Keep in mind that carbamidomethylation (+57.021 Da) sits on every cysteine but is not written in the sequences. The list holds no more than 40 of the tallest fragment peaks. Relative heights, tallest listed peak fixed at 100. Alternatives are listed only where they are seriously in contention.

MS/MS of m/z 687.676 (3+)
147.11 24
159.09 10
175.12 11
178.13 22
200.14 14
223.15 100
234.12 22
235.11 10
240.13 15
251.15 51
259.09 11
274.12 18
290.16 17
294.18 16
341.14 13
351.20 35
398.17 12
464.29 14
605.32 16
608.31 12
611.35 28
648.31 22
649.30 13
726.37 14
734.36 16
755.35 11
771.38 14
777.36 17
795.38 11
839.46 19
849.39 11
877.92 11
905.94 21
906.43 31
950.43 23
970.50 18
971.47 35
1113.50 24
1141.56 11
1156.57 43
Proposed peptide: HIGPGADEKGEMLDFLGFK [near certain]
Mods: none; Elemental formula: C93H141N23O28S; Share of listed intensity explained: 58%; Protein match: Glycine cleavage system P protein (MEDL_18607, A0A8S3R8L1); Taxon: Mytilus edulis; Observed mass: 2060.006 Da; Residues the ladder does not order: H1-I2, G3-D7, G10-E11
Fragment annotation: 147.11 is y1, 294.18 is y2, 351.20 is y3, 464.29 is y4, 611.35 is y5, 726.37 is y6, 839.46 is y7, 970.50 is y8, 1156.57 is y10, 905.94 is y17 2+, 251.15 is b2, 648.31 is b7, 777.36 is b8, 290.16 is b3-H2O, 223.15 is a2, 341.14 is PGAD internal, 906.43 is y17 2+ iso1

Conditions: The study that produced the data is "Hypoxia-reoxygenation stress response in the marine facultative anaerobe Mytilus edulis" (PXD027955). The biological source of the sample is Mytilus edulis. The sample: material: digestive gland mitochondria; extract: phosphoprotein enrichment; treatment: hypoxia-reoxygenation (10 min anoxia, 15 min reoxygenation). The protease here was trypsin. Tandem mass spectra were obtained on Q Exactive.